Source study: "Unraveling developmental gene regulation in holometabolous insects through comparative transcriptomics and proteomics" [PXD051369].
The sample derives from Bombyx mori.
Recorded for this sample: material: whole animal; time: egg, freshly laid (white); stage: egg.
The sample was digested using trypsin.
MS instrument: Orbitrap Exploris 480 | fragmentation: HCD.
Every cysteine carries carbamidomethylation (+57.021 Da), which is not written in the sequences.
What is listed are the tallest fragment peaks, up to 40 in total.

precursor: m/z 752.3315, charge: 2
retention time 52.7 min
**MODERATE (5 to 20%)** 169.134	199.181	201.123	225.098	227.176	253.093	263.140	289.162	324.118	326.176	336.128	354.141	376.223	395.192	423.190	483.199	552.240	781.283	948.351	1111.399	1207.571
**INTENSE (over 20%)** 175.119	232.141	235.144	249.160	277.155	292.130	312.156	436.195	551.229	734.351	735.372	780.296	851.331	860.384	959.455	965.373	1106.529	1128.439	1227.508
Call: LYVYNANDDTCR (near certain, 99%)
PTMs: only the fixed ones | Formula: C63H94N18O23S | Calculated mass: 1502.6460 Da | Error: +1.6 ppm | Share of listed intensity explained: 57% | Cleavages seen: 8 of 11 | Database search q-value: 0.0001 | Protein: PDZ GRASP-type domain-containing protein (101740181, A0A8R2ALG2) | Protein's organism: Bombyx mori
Peak labels: {"y1": 175.119, "y3": 436.195, "y4": 551.229, "y6": 780.296, "y7": 851.331, "y8": 965.373, "y9": 1128.439, "y10": 1227.508, "b2": 277.155, "b3": 376.223, "y8-NH3": 948.351, "y9-NH3": 1111.399, "a2": 249.160, "internal YV-CO": 235.144, "internal YV": 263.140}